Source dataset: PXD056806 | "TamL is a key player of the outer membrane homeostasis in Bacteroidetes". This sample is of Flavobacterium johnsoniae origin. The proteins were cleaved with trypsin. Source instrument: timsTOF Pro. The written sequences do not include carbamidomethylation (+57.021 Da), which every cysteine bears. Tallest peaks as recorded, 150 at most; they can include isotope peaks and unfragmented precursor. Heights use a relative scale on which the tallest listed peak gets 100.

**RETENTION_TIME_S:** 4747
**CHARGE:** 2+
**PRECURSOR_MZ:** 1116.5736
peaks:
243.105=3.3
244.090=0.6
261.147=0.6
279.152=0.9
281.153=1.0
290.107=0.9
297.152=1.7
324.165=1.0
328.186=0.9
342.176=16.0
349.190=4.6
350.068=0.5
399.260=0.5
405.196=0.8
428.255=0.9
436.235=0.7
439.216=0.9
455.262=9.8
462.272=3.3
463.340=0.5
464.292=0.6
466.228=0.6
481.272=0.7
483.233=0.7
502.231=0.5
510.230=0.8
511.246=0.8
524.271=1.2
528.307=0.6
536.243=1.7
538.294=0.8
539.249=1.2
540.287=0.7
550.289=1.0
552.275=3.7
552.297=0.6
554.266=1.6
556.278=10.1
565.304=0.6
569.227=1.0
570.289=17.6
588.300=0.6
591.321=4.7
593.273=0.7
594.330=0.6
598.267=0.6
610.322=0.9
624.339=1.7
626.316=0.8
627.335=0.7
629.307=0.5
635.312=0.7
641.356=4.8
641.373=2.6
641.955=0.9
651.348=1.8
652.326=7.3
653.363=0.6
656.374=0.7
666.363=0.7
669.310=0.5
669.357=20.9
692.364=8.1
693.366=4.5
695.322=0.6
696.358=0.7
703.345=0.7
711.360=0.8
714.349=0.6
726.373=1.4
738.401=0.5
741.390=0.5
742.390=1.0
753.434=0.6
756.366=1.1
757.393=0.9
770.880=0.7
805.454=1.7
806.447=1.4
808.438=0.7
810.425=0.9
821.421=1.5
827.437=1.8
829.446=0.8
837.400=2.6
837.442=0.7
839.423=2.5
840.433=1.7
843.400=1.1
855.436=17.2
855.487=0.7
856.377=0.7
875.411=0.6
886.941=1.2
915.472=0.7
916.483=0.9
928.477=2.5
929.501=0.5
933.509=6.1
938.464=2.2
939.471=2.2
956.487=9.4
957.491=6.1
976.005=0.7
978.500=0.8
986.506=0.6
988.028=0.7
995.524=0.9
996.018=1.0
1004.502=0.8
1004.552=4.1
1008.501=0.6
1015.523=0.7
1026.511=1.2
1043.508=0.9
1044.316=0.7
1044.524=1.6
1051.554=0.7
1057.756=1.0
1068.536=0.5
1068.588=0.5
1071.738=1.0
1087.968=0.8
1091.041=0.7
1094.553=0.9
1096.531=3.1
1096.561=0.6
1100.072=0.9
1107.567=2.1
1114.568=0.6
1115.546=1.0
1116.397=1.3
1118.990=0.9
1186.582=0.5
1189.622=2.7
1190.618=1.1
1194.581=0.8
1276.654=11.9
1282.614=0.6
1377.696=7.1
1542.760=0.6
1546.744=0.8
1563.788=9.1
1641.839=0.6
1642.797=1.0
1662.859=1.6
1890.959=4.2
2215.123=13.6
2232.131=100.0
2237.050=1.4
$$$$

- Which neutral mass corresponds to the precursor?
  2231.133 Da. Working: subtract the proton mass 1.00728 from the m/z, then multiply by 2.

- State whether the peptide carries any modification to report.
  Modifications to report: none.

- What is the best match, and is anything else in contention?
  1) NQVIDVWTSANAQLTELAMK: 99%

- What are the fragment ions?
  - b2, 243.105
- b3-H2O, 324.165
- internal-VID, 328.186
- b3, 342.176
- y3, 349.190
- b4, 455.262
- y4, 462.272
- internal-DVWT, 502.231
- b5-H2O, 552.275
- b5, 570.289
- y5, 591.321
- b6-H2O, 651.348
- b6-NH3, 652.326
- b6, 669.357
- y6, 692.364
- y6 13C, 693.366
- y7, 805.454
- a7, 827.437
- b7, 855.436
- y8-NH3, 916.483
- y8, 933.509
- b8-H2O, 938.464
- b8-H2O 13C, 939.471
- b8, 956.487
- b8 13C, 957.491
- y18-H2O++, 986.506
- y18++, 995.524
- y18++ 13C, 996.018
- y9, 1004.552
- a9, 1015.523
- b9, 1043.508
- b10-H2O, 1096.531
- p-H2O++, 1107.567
- b10, 1114.568
- y11, 1189.622
- y11 13C, 1190.618
- y12, 1276.654
- b12-NH3, 1282.614
- y13, 1377.696
- y14-NH3, 1546.744
- y14, 1563.788
- b15, 1641.839
- y15, 1662.859
- y17, 1890.959
- p, 2232.131

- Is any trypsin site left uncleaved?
  Missed sites: 0.

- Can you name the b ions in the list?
  b2, b3, b4, b5, b6, b7, b8, b9, b10 and b15.

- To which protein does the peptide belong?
  DNA-directed RNA polymerase subunit beta' (rpoC, A5FIJ4), residues 700 to 719.

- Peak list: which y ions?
  y3, y4, y5, y6, y7, y8, y9, y11, y12, y13, y14, y15, y17 and y18.